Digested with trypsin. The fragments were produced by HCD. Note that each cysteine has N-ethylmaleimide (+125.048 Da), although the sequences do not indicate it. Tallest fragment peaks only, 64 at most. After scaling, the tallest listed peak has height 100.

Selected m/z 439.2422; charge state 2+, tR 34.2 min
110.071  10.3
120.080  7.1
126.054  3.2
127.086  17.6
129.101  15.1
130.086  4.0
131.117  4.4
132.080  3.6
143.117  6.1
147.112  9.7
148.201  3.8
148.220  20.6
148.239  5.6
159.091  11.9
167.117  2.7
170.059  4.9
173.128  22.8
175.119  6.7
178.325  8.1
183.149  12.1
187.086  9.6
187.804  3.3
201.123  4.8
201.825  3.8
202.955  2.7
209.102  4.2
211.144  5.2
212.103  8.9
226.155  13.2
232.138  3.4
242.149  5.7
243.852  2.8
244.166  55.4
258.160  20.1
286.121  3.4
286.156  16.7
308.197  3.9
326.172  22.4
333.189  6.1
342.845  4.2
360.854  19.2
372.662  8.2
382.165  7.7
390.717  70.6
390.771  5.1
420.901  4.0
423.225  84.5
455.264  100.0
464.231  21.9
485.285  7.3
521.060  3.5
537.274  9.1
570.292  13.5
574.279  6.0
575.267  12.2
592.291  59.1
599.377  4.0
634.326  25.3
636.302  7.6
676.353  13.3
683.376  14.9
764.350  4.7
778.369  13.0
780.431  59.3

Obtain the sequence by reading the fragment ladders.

From precursor m/z 439.2422 and charge 2+, the neutral mass comes to 876.470 Da.

y ladder, starting at 19.018 for water plus a proton, read from the C-terminus:
y1 147.112: +128.094 = K
y2 244.166: +97.054 = P
y4 455.264: +211.098 = possibly N + P (order not shown)
y5 570.292: +115.028 = D
y6 683.376: +113.084 = L/I
y7 780.431: +97.055 = P
From the last y ion to the whole peptide (MH+): 97.05 = P

b ions read from the N-terminal end; the starting point is a proton (1.007):
b(n) 308.197: +307.190 = a gap, not read here
b(n) 423.225: +115.028 = D
b(n) 634.326: +211.101 = possibly N + P (order not shown)
The whole peptide (MH+ - H2O) lies 225.14 above the last b ion, matching possibly K + P (order not shown)

Reading, N- to C-terminus: PPLD[211.101 Da]PK (unresolved stretches are given as masses). Any L could be I.

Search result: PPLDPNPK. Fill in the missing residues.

- PN: calculated 211.096, observed 211.101
Whole peptide: calculated 876.471 Da, measured 876.470.

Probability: 99%
What each peak is: y1-H2O = 129.101, y1-NH3 = 130.086, y1 = 147.112, a2 = 167.117, internal PL-CO = 183.149, internal PL = 211.144, internal PN = 212.103, y2-H2O = 226.155, y2 = 244.166, b3 = 308.197, internal PLD = 326.172, y6-H2O(2+) = 333.189, y7(2+) = 390.717, b4 = 423.225, y4 = 455.264, y5 = 570.292, b6 = 634.326, y6 = 683.376, y7 = 780.431